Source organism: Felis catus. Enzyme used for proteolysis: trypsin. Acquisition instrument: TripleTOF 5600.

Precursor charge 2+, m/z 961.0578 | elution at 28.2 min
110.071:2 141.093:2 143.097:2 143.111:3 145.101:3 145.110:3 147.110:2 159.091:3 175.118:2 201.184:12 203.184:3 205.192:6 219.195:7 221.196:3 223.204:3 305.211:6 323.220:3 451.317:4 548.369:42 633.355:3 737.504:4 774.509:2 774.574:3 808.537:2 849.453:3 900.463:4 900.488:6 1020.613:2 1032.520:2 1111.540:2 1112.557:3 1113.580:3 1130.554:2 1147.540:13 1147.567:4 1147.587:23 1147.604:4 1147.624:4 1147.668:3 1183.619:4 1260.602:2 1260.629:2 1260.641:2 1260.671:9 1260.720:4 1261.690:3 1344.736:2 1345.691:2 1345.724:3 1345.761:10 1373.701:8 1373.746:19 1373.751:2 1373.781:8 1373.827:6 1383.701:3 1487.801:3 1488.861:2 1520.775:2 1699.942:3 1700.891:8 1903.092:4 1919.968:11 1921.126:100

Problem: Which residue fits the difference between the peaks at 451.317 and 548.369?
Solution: Gap: 97.052 | Match: proline (P) | Residue mass: 97.053

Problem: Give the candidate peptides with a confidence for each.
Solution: [iTRAQ8plex]-GRDWNVDLIPK[iTRAQ8plex]
Probability: 0.99
Runners-up: none

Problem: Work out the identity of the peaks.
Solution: y2 at 548.369; b7 at 1147.587; b9 at 1373.746; b8 at 1260.671; tag ion at 305.211; y1 at 451.317; b3 at 633.355; imm(W) at 159.091; b7-NH3 at 1130.554